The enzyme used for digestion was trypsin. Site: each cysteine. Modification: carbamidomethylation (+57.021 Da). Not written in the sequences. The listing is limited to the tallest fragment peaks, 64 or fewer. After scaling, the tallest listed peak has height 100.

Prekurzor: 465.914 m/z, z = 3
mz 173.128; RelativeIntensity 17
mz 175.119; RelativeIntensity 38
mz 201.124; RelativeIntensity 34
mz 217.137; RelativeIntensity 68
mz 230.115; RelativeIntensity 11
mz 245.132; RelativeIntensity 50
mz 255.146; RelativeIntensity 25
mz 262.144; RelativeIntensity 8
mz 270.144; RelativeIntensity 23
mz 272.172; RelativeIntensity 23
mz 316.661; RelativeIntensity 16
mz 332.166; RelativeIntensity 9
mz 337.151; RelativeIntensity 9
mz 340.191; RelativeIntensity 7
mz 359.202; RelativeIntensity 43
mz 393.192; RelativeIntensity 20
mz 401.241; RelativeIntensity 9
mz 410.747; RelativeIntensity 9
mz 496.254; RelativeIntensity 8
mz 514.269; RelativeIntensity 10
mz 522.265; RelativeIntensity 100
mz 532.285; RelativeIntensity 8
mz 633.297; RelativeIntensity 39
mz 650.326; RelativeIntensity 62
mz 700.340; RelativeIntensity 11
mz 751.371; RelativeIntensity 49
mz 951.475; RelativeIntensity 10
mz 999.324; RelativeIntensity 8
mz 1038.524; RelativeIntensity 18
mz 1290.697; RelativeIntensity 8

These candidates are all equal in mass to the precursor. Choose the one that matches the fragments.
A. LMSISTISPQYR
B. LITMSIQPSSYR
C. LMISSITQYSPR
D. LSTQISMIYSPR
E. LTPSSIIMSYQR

C
Looking at matched b and y ions, we get 6 for A, 1 for B, 10 for C, 5 for D and 1 for E.

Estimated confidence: 99%
Marked peaks:
  175.119 y1
  272.172 y2
  359.202 y3
  522.265 y4
  650.326 y5
  751.371 y6
  951.475 y8
  1038.524 y9
  245.132 b2
  532.285 b5
  255.146 y2-NH3
  633.297 y5-NH3
  316.661 y5-H2O++
  514.269 b5-H2O
  217.137 a2
  173.128 IS-CO internal
  201.124 IS internal
  230.115 TQ internal
  332.166 MIS internal
  401.241 ISSI internal